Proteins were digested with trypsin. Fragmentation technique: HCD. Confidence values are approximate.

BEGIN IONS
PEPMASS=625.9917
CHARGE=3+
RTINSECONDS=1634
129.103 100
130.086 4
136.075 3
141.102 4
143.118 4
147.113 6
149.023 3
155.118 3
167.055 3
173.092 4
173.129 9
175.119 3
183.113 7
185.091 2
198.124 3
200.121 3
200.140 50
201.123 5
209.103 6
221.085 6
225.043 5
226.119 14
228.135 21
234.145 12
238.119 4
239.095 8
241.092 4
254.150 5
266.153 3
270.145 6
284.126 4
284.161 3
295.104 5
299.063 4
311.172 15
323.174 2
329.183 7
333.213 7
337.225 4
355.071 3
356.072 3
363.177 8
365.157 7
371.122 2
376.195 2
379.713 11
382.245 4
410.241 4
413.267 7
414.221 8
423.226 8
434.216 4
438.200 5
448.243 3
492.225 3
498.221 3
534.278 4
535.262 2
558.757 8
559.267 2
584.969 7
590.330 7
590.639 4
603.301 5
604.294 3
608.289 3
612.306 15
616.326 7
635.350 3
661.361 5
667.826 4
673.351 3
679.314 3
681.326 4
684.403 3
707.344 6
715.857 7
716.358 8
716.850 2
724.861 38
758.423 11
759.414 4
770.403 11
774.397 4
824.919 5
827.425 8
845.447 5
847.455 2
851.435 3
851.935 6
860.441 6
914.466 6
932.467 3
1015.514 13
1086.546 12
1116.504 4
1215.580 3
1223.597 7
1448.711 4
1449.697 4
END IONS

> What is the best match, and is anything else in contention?
1. (cam)-VATVPQHATSGPGPADVSK (highly likely, 85%)
2. none of these (less likely, 15%)

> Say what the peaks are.
129.10 -> a1 | 130.09 -> y1-NH3 | 147.11 -> y1 | 173.09 -> internal-AT | 173.13 -> internal-TV-CO | 183.11 -> internal-TV-H2O | 198.12 -> internal-PQ-CO | 200.14 -> a2 | 201.12 -> internal-TV | 209.10 -> internal-HA | 226.12 -> internal-PQ | 228.14 -> b2 | 234.15 -> y2 | 284.13 -> internal-PAD | 311.17 -> b3-H2O | 323.17 -> internal-PGPA | 329.18 -> b3 | 333.21 -> y3 | 363.18 -> internal-PQH | 410.24 -> b4-H2O | 414.22 -> y9^2 | 434.22 -> internal-PQHA | 438.20 -> internal-PGPAD | 448.24 -> y4 | 535.26 -> y12-NH3^2 | 603.30 -> y13-H2O^2 | 612.31 -> y13^2 | 616.33 -> y6 | 635.35 -> b6-H2O | 667.83 -> y14-NH3^2 | 673.35 -> y7 | 715.86 -> y15-H2O^2 | 716.36 -> y15-NH3^2 | 724.86 -> y15^2 | 770.40 -> y8 | 774.40 -> y16^2 | 824.92 -> y17^2 | 827.43 -> y9 | 851.44 -> y18-H2O^2 | 851.94 -> y18-NH3^2 | 860.44 -> y18^2 | 914.47 -> y10 | 1015.51 -> y11 | 1086.55 -> y12 | 1223.60 -> y13 | 1448.71 -> y15

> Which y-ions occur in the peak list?
y1, y2, y3, y4, y6, y7, y8, y9, y10, y11, y12, y13, y15, y16, y17 and y18.

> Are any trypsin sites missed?
There are none.

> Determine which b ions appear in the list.
b2 and b3.

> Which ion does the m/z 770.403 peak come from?
The peak at m/z 770.403 is assigned to y8, which represents the last 8 residues (PGPADVSK), charge 1+.